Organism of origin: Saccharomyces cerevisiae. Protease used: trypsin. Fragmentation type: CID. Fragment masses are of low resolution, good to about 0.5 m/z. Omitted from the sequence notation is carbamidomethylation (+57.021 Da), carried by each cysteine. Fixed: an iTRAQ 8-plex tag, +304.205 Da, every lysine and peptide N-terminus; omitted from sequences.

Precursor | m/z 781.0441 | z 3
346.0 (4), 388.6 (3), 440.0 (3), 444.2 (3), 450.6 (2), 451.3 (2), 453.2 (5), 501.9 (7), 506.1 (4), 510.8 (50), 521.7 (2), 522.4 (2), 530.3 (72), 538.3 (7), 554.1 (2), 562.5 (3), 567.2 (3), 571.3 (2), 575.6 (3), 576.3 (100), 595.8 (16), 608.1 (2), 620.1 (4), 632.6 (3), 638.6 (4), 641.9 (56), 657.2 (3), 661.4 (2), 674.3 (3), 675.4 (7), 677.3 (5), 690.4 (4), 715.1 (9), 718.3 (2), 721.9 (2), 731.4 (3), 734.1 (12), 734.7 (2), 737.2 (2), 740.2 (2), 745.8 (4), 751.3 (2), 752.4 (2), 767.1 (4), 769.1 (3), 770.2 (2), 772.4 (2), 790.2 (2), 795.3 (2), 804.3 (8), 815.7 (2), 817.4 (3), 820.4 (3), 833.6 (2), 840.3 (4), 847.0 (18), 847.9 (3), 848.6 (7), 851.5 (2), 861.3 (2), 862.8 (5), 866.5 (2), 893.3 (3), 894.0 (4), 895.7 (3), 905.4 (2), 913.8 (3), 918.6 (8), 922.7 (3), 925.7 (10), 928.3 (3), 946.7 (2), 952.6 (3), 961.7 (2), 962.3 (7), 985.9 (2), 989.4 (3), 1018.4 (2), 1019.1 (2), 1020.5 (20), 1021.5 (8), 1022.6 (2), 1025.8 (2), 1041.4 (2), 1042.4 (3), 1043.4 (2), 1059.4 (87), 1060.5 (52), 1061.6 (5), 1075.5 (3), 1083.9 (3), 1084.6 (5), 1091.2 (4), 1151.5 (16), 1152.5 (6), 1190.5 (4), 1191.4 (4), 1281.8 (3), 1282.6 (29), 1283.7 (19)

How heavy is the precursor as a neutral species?
That works out to 2340.110 Da: (m/z − 1.00728) × 3.

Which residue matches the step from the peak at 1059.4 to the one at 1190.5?
The difference is 131.1, which corresponds to methionine (M), residue mass 131.0.

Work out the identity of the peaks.
mz,ion
510.8,b6 2+
530.3,y9 2+
576.3,b7 2+
595.8,y10 2+
641.9,b8 2+
661.4,y11 2+
675.4,b3
734.1,y6
905.4,b5
1020.5,b6
1021.5,b6 iso1
1059.4,y9
1060.5,y9 iso1
1151.5,b7
1152.5,b7 iso1
1190.5,y10
1282.6,b8
1283.7,b8 iso1

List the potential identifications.
EQLTEDMMPDINNSMLR (0.99)

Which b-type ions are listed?
b3, b5, b6, b7 and b8.

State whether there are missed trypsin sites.
No, none.

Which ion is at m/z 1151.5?
m/z: 1151.5 | Ion: b7 | Description: the first 7 residues (EQLTEDM), charge 1+